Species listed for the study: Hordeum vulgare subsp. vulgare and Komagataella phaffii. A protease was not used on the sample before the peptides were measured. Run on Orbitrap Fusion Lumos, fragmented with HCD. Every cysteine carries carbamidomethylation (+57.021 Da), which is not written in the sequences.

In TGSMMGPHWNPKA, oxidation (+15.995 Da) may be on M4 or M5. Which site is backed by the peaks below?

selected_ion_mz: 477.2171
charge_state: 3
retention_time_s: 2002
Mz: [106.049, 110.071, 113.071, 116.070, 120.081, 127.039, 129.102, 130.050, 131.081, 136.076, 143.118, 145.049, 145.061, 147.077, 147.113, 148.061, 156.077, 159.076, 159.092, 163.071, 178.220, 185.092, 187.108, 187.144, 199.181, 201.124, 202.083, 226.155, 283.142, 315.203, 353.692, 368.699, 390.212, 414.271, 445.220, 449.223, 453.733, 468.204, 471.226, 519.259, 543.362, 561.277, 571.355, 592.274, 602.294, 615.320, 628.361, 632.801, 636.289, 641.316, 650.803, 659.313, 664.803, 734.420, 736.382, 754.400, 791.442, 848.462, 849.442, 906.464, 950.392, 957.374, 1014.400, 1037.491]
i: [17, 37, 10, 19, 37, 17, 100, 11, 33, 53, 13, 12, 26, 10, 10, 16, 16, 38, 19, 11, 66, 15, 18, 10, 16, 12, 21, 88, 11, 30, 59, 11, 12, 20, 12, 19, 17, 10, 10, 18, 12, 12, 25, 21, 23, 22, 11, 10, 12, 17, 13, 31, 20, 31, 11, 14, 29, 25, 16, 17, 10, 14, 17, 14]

The site turns out to be M4: TGSM(ox)MGPHWNPKA. The assignment to M4 agrees with y9++ at 519.259 and y9+ at 1037.491, while the assignment to M5 does not.

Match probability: 95%
Ions assigned: 315.203 [y3+], 615.320 [y5+], 849.442 [y7+], 906.464 [y8+], 453.733 [y8++], 1037.491 [y9+], 519.259 [y9++], 636.289 [y11++], 664.803 [y12++], 159.076 [b2+], 201.124 [y2-NH3+], 445.220 [y8-NH3++], 632.801 [y12-CH4SO++], 131.081 [a2+], 110.071 [H immonium], 159.092 [W immonium]